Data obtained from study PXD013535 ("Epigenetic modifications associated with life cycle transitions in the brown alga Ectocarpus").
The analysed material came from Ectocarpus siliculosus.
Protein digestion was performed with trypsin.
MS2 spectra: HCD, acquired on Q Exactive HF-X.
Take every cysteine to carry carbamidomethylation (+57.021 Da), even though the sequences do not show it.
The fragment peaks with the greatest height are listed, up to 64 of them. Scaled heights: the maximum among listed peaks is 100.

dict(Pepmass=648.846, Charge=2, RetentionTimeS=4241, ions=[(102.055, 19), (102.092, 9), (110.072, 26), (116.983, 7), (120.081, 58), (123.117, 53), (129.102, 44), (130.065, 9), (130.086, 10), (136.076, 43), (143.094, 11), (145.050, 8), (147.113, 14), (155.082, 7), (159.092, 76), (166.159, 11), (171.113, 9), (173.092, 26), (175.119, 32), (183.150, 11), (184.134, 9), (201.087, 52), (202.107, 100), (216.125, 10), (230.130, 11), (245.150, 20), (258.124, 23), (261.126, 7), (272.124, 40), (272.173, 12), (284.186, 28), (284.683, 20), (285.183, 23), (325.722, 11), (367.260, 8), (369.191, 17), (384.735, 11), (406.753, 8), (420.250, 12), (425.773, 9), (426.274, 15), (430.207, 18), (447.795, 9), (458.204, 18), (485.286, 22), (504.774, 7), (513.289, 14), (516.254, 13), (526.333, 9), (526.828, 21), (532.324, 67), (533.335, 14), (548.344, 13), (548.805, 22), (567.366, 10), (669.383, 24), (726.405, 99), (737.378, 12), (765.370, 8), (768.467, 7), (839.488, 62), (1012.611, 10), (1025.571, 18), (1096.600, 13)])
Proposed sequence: AEAWLGHPIFR
How sure: 99%
Other contenders: -
Mods: none; Molecular formula: C62H89N17O14; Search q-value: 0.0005; Taxon: Ectocarpus siliculosus; Measured neutral mass: 1295.677 Da; Residues whose order the peaks leave open: A1-E2, P8-F10
Interpreted peaks: 726.405 = y6 | 159.092 = Imm-W | 532.324 = y4 | 839.488 = y7 | 120.081 = Imm-F | 201.087 = b2 | 272.124 = b3 | 175.119 = y1 | 110.072 = Imm-H | 173.092 = a2 | 669.383 = y5 | 258.124 = int. AW | 548.805 = y9^2+ | 102.055 = Imm-E | 1025.571 = y8 | 430.207 = a4 | 458.204 = b4 | 513.289 = y8^2+ | 1096.600 = y9 | 420.250 = y7^2+ | 737.378 = a7 | 230.130 = int. AW-28 | 171.113 = int. LG | 765.370 = b7 | 504.774 = y8-17^2+